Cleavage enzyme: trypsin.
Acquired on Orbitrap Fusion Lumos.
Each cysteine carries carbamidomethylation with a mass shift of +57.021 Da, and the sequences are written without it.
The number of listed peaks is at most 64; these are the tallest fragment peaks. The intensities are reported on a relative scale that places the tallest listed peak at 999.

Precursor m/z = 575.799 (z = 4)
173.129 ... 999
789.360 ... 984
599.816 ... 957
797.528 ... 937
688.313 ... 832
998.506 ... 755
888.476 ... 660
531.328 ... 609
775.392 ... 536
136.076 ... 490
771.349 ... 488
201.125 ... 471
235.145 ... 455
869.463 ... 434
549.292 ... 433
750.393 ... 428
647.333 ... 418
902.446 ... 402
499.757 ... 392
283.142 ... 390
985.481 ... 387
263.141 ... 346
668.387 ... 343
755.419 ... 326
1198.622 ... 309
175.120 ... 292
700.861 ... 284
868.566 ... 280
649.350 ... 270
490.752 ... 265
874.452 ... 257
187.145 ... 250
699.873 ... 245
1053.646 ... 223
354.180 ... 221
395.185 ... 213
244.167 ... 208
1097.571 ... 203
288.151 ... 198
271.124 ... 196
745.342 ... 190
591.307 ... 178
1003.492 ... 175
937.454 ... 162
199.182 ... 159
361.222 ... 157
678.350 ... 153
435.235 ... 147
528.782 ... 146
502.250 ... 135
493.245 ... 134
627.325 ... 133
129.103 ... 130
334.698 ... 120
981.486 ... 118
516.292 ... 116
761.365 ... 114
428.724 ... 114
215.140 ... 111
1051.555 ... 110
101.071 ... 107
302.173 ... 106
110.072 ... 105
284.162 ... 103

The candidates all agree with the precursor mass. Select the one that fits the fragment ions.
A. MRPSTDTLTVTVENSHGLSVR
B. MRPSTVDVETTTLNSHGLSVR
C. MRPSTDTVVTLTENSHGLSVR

(A)
Matched ions (b and y): 23 for A, 10 for B and 15 for C.

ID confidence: confident, 99%
Assigned peaks: 110.072 immonium H, 173.129 internal-TV-CO, 175.120 y1, 187.145 internal-TL-CO, 201.125 internal-TV, 215.140 internal-TL, 271.124 b2-NH3, 284.162 internal-TVT-H2O, 288.151 b2, 302.173 internal-TVT, 334.698 y6++, 361.222 y3, 395.185 b7++, 435.235 y8++, 490.752 y9-H2O++, 493.245 b9-H2O++, 499.757 y9++, 502.250 b9++, 531.328 y5, 549.292 y10++, 591.307 y11-NH3++, 599.816 y11++, 649.350 y12++, 668.387 y6, 688.313 b6, 699.873 y13++, 755.419 y7, 761.365 a7, 771.349 b7-H2O, 789.360 b7, 869.463 y8, 874.452 a8, 902.446 b8, 981.486 y9-NH3, 985.481 b9-H2O, 998.506 y9, 1003.492 b9, 1097.571 y10, 1198.622 y11